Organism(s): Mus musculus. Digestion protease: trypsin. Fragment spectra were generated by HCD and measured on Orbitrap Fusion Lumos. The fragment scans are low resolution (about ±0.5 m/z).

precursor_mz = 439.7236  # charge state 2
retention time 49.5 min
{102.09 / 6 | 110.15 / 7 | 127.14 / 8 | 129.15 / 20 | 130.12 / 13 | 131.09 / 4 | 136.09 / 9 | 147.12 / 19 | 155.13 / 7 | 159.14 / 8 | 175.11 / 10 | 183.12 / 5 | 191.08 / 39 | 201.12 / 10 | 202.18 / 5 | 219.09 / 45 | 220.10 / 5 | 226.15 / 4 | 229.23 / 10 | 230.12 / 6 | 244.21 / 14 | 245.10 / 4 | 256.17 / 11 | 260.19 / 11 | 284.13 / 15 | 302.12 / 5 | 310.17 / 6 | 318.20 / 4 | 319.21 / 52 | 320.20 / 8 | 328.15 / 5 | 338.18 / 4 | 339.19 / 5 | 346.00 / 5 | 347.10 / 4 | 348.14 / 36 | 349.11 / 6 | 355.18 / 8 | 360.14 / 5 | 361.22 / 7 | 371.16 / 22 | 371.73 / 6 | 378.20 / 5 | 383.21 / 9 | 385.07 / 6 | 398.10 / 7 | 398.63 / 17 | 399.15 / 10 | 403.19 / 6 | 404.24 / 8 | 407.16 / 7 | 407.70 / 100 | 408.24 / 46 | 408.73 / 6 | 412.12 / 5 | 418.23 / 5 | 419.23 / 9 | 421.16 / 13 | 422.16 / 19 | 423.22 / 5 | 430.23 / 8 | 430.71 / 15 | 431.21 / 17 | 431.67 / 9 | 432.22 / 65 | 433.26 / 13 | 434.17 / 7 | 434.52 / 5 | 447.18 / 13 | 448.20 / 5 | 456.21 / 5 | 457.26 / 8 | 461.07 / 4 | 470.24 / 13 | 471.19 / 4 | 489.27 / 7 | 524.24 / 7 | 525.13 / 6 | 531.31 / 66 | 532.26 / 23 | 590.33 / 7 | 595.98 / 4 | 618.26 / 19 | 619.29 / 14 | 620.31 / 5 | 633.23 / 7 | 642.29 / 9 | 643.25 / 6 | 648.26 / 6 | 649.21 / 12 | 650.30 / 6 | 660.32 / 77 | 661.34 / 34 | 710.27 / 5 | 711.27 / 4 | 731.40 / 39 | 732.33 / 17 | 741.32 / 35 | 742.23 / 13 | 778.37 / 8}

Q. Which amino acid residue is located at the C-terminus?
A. The residue is arginine (R).

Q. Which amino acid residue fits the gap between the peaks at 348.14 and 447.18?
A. The residue mass of valine (V) is 99.07, which matches the gap of 99.04.

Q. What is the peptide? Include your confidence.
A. M[Oxidation]AEVIGSR, confident

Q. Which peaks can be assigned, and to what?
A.
- y1, 175.11
- a2, 191.08
- b2-H2O, 201.12
- b2, 219.09
- y3-NH3, 302.12
- y3, 319.21
- b3, 348.14
- a4, 419.23
- precursor-H2O(2+), 430.71
- y4, 432.22
- y4+i, 433.26
- b4, 447.18
- b4+i, 448.20
- y5, 531.31
- y5+i, 532.26
- y6, 660.32
- y6+i, 661.34
- y7, 731.40
- y7+i, 732.33

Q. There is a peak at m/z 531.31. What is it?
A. m/z 531.31: y5, the last 5 residues (VIGSR), charge 1+.

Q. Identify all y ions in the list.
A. y1, y3, y4, y5, y6 and y7.

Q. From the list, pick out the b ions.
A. b2, b3 and b4.